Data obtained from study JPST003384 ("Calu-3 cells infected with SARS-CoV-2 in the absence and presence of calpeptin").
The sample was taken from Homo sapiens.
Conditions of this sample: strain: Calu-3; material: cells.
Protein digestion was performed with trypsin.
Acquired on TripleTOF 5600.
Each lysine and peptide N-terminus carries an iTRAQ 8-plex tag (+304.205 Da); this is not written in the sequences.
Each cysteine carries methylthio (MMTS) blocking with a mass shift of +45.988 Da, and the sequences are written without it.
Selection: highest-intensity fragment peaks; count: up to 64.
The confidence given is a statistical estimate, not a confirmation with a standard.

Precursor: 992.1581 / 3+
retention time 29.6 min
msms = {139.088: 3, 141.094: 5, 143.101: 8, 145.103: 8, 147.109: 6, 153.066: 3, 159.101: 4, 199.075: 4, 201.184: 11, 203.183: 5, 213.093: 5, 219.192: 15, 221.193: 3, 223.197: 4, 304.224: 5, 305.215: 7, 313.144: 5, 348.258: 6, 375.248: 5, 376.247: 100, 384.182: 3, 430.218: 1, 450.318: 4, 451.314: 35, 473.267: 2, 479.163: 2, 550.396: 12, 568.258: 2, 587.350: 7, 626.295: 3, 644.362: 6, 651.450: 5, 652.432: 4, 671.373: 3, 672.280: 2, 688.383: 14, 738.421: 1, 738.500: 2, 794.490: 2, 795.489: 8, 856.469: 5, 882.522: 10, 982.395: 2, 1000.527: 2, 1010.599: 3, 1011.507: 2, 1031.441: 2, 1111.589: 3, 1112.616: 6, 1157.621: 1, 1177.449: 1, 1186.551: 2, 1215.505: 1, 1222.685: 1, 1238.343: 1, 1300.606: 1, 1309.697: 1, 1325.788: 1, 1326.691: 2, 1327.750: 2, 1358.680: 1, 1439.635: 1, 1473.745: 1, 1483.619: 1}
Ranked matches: {"APNTPASGANGDGSM(ox)SQTQSGSTVK": "90%"}
Modifications: oxidation on M15
Formula: C106[13C]14H200N36[15N]2O47S
Precursor error: -1.2 ppm
Backbone bonds with an ion: 11 of 24
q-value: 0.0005
Species: Achromobacter lyticus
Peak assignments:
m/z 451.31: y1
m/z 550.40: y2
m/z 795.49: y5
m/z 882.52: y6
m/z 1326.69: y10
m/z 1473.75: y11
m/z 376.25: b1
m/z 587.35: b3
m/z 688.38: b4
m/z 856.47: b6
m/z 1000.53: b8
m/z 1309.70: y10-NH3
m/z 671.37: b4-NH3
m/z 348.26: a1